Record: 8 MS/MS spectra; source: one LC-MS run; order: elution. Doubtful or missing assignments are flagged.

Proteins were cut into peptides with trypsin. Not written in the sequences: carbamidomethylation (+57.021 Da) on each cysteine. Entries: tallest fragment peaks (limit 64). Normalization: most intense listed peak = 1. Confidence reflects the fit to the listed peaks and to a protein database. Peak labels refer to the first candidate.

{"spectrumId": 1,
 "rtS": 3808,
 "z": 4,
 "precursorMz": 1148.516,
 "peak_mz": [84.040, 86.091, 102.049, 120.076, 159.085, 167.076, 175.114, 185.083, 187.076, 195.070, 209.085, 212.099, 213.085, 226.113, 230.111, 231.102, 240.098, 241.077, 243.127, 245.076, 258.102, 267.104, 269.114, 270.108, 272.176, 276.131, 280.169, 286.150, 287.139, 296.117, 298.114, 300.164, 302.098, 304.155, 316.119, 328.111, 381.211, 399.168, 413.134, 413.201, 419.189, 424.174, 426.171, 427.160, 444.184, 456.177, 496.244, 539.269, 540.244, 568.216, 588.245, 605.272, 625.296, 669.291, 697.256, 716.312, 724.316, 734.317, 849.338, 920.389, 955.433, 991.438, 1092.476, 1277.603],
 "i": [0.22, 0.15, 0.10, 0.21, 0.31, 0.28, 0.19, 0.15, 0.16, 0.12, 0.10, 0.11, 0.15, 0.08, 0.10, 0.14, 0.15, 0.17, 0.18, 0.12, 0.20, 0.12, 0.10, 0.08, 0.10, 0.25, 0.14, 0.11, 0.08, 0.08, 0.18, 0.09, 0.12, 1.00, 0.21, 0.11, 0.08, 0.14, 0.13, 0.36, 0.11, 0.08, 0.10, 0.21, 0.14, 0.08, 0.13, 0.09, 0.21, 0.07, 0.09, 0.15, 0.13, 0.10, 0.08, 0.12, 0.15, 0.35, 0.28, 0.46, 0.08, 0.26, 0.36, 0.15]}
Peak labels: y1 = 175.114, internal TE-H2O = 213.085, a2 = 230.111, internal TE = 231.102, b2-H2O = 240.098, b2-NH3 = 241.077, internal DE = 245.076, b2 = 258.102, internal HE = 267.104, internal FQ = 276.131, y2-H2O = 286.150, y2-NH3 = 287.139, internal DEG = 302.098, y2 = 304.155, internal EGE = 316.119, internal PSLD = 413.201, y3 = 419.189, b3-H2O = 426.171, b3-NH3 = 427.160, b3 = 444.184, b4-H2O = 539.269, b4-NH3 = 540.244, internal HEWD = 568.216, y4-NH3 = 588.245, y4 = 605.272, b5-NH3 = 669.291, y5-H2O = 716.312, y5 = 734.317, y6 = 849.338, y7 = 920.389, y8 = 991.438, y9 = 1092.476
Proposed peptide: QEWLEENTLHEWDEGEFQLEPSLDTEEGQTAADEWDER - 90%
Calculated mass: 4589.9531 Da; Neutral mass: 4590.035 Da; Order not fixed by the main ion series: Q1-E2, L4-Q29

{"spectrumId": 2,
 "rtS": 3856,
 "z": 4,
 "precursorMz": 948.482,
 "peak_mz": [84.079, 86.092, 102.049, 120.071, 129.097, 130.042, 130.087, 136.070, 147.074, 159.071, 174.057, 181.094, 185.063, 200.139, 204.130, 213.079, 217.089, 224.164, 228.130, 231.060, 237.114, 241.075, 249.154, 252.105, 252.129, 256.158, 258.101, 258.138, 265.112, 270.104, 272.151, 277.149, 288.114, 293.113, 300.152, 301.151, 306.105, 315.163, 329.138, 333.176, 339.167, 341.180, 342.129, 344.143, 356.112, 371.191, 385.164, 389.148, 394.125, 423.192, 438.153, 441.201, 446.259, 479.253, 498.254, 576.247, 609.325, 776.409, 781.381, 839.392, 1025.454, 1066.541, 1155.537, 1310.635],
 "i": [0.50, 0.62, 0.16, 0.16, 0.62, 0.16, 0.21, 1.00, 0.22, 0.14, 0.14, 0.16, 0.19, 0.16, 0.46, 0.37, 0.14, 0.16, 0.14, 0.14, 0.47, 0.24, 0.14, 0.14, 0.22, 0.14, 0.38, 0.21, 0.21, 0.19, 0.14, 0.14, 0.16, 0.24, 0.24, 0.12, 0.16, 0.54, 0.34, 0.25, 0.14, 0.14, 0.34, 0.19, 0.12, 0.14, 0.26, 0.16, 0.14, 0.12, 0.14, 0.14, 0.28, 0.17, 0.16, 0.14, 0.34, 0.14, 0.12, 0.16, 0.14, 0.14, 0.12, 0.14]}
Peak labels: imm. K-NH3 = 84.079, y1-NH3 = 130.087, y2 = 204.130, b5²⁺ = 256.158, y3-H2O = 315.163, y3 = 333.176, y4 = 446.259, y5 = 609.325, b14²⁺ = 776.409, y7 = 839.392, y9 = 1066.541
Proposed peptide: KLPTADLEDDRPSLPDEVALGVTYENIDDYLEGK - 60%
Neutral mass: 3789.899 Da

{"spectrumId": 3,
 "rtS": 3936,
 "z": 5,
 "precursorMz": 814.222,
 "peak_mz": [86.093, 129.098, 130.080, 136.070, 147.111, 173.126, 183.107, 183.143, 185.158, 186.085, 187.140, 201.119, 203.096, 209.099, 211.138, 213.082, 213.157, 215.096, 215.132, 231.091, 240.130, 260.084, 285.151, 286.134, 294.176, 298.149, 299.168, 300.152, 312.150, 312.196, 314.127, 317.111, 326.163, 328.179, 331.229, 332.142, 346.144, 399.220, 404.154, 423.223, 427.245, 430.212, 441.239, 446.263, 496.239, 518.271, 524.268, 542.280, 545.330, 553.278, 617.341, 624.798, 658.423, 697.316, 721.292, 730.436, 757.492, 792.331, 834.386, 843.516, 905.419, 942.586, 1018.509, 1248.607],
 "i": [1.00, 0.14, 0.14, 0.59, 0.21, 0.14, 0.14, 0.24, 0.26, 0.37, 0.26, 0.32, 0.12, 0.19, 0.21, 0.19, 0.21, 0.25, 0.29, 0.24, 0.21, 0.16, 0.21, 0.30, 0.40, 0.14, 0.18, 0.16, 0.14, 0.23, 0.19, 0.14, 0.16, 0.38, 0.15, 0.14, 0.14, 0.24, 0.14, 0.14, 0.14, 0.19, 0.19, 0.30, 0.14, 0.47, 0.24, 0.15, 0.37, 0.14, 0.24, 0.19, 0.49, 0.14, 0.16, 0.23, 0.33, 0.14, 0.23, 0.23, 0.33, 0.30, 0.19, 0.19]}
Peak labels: a1 = 86.093, y1 = 147.111, a2 = 173.126, b2-H2O = 183.107, b2 = 201.119, internal LGQ = 299.168, internal DAI = 300.152, b3-H2O = 312.150, internal PIT = 312.196, internal GSGD = 317.111, y3 = 331.229, internal TET = 332.142, internal PITE = 441.239, y4 = 446.263, internal PITET = 542.280, y5 = 545.330, b11²⁺ = 624.798, y6 = 658.423, b6 = 697.316, y7 = 757.492, b7 = 834.386, b8 = 905.419, y9 = 942.586, b9 = 1018.509, b11 = 1248.607
Proposed peptide: ISEETHHALTELSTNAGYPITETLSGSGDLGQVLVDAIK - 90%
Calculated mass: 4066.0382 Da; Neutral mass: 4066.074 Da; Order not fixed by the main ion series: I1-S2, E3-H6, T10-E11, L12-L30, G31-Q32, A37-I38

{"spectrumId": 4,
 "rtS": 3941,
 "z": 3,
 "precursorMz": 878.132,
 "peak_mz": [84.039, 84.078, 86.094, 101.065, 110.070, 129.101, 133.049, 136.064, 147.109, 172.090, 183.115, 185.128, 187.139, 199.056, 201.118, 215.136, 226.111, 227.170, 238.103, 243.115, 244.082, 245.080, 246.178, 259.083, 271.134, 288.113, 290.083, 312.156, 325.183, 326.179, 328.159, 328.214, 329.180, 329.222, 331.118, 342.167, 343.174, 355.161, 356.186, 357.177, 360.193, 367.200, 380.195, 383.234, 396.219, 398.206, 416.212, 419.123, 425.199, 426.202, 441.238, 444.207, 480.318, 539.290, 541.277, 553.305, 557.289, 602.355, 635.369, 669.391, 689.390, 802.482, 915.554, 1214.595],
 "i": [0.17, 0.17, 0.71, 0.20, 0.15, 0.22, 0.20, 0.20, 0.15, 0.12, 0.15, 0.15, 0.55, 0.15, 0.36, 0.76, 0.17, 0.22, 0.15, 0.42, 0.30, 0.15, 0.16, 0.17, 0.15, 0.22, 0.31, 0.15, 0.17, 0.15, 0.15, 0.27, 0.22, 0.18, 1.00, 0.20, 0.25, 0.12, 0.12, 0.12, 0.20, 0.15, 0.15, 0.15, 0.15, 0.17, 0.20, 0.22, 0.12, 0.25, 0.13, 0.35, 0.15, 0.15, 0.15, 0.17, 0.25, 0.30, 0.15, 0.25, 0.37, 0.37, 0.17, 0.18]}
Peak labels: imm. K-NH3 = 84.078, imm. L/I = 86.094, y1-H2O = 129.101, y1 = 147.109, a2 = 187.139, b2 = 215.136, y2 = 246.178, internal GNV = 271.134, internal TGE = 288.113, b3 = 328.214, internal LSGA = 329.180, internal SGAD = 331.118, internal IAGN = 356.186, internal GADI = 357.177, internal CEE = 419.123, b6-NH3 = 553.305, y6 = 602.355, y12-NH3²⁺ = 635.369, b7 = 669.391, y7 = 689.390, y8 = 802.482, y9 = 915.554
Proposed peptide: TIIAGNVVTGEMCEELILSGADIVK - 90%
Calculated mass: 2631.3499 Da; Neutral mass: 2631.374 Da; Order not fixed by the main ion series: T1-I2, A4-V7, V8-L16, G20-I23

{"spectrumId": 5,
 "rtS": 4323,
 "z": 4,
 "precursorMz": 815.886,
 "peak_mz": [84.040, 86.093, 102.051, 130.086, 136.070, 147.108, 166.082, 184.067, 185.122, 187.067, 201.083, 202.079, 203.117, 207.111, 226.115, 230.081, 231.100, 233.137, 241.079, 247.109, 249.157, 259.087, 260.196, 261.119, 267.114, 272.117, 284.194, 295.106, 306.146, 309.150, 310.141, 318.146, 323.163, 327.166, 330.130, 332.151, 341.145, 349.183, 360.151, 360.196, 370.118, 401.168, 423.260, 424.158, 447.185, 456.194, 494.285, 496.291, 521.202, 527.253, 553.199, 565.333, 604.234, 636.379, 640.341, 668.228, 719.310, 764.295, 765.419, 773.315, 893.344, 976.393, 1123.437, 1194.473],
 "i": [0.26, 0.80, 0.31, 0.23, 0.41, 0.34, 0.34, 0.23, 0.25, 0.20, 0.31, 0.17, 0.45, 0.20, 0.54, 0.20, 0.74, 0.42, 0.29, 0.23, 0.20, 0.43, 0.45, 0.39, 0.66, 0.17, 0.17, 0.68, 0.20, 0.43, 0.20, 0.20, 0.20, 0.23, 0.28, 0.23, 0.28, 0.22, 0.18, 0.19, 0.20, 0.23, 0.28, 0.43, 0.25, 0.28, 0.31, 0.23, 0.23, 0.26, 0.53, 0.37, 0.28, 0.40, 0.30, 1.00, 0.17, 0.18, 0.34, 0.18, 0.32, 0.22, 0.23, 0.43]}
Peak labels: y1-NH3 = 130.086, y1 = 147.108, y2 = 260.196, a2 = 267.114, internal AIV = 284.194, b2 = 295.106, internal AAY = 306.146, internal M(+15.99)IG = 318.146, internal PQT = 327.166, internal AEE = 330.130, internal DPQ = 341.145, internal IVM(+15.99) = 360.196, internal EEAA = 401.168, y3 = 423.260, b3 = 424.158, y4 = 494.285, internal PQTEA = 527.253, b4 = 553.199, y5 = 565.333, b5-CH4SO = 604.234, y6 = 636.379, internal PQTEAI = 640.341, b5 = 668.228, y7 = 765.419, b7 = 893.344, b8-H2O = 976.393, b9 = 1123.437, b10 = 1194.473
Proposed peptide: M(+15.99)FEEDPQTEAIVM(+15.99)IGEIGGSAEEEAAAYIK - 90%
Calculated mass: 3259.4788 Da; Neutral mass: 3259.515 Da; Order not fixed by the main ion series: M1-F2, P6-Q7, T8-E9, I11-E23

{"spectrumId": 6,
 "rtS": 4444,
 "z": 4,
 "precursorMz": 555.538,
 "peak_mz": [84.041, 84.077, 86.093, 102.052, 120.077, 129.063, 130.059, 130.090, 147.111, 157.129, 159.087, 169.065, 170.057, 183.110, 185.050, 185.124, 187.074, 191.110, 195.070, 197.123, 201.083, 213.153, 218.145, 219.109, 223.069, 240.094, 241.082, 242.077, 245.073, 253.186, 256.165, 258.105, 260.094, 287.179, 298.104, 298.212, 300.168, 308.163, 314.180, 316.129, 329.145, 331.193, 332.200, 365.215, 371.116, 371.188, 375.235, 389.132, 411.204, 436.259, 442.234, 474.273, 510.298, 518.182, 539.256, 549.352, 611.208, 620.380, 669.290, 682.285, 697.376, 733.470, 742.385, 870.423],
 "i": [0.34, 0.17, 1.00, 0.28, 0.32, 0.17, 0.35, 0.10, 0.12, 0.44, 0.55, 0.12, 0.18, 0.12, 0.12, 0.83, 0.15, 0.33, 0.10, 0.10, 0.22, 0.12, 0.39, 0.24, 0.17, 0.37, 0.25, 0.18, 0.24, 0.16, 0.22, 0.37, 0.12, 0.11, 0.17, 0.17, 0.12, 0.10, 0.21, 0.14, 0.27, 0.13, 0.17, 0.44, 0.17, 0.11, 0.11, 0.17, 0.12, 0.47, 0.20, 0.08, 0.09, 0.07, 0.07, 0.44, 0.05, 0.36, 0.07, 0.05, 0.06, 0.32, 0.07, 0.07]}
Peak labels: imm. E-H2O = 84.041, a1 = 86.093, imm. E = 102.052, y1-NH3 = 130.090, y1 = 147.111, a2 = 157.129, y3²⁺ = 183.110, b2 = 185.124, y2 = 218.145, internal ALA = 256.165, internal LAL = 298.212, b3 = 314.180, internal AEQ = 329.145, internal LAF = 332.200, y3 = 365.215, internal EQI = 371.188, internal EGSD = 389.132, y4 = 436.259, b4 = 442.234, y5 = 549.352, y6 = 620.380, y7 = 733.470, b7 = 870.423
Proposed peptide: LAEQIWEEGSDEVLALAFAK - 99%
Calculated mass: 2218.1158 Da; Neutral mass: 2218.123 Da; Order not fixed by the main ion series: L1-A2, I5-E7, E8-V13

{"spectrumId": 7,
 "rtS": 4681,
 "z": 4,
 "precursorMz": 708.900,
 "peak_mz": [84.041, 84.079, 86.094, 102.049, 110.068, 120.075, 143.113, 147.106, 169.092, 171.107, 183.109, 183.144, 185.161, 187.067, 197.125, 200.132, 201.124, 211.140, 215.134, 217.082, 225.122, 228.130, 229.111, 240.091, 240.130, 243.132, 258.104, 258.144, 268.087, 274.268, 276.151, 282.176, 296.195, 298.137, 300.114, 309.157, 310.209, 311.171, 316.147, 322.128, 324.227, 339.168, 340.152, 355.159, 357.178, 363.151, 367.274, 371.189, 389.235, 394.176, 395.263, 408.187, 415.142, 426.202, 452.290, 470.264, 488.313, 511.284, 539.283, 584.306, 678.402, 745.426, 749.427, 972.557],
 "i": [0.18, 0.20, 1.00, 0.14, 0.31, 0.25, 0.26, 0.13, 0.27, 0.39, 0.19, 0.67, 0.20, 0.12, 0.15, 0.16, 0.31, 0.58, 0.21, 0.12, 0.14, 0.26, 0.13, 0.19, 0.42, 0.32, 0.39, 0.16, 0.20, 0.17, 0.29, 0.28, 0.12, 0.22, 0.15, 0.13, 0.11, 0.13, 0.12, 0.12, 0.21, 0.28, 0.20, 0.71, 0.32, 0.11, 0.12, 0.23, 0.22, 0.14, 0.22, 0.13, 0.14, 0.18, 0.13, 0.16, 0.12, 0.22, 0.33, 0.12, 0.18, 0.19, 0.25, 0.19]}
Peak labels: imm. K-NH3 = 84.079, imm. L/I = 86.094, a2 = 143.113, b2 = 171.107, y2-H2O = 258.144, y2 = 276.151, y3 = 389.235, b5 = 452.290, y4 = 488.313, y6 = 745.426, y8 = 972.557
Proposed peptide: AVAPLLPAADALVLDSTELNIEQVIEK - 90%
Calculated mass: 2831.5532 Da; Neutral mass: 2831.571 Da; Order not fixed by the main ion series: A1-V2, A3-L5, L6-L19, N20-I21, E22-Q23, E26-K27

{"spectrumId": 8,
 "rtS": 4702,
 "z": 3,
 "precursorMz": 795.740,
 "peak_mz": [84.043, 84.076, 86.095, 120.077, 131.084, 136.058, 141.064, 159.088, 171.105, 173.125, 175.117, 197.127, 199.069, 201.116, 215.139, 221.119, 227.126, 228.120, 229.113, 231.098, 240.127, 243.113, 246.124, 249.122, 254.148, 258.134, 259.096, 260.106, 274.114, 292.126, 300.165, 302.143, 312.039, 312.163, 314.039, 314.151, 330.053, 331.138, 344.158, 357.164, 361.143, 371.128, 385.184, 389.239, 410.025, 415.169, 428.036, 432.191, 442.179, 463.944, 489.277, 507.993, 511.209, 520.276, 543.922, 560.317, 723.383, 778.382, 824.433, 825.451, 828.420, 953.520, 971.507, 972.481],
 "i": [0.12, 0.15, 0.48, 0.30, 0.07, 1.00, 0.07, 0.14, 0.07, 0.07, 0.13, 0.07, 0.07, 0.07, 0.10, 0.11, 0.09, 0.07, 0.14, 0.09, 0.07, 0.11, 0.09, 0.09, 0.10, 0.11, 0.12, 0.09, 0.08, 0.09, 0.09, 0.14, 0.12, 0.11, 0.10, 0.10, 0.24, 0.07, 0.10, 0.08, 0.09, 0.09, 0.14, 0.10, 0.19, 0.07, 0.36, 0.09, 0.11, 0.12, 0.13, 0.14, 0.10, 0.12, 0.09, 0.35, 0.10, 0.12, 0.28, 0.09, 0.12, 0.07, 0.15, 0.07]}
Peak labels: imm. E-H2O = 84.043, imm. L/I = 86.095, y1 = 175.117, b3 = 274.114, internal YAG = 292.126, y3-NH3 = 302.143, b4-H2O = 442.179, y5 = 489.277, y6 = 560.317, y7 = 723.383, y8 = 824.433, y9-H2O = 953.520, y9 = 971.507
Proposed peptide: ADSWVDIEGGIGTLFTYAGLGSR - 90%
Calculated mass: 2384.1648 Da; Neutral mass: 2384.198 Da; Order not fixed by the main ion series: A1-S3, W4-L14, G19-S22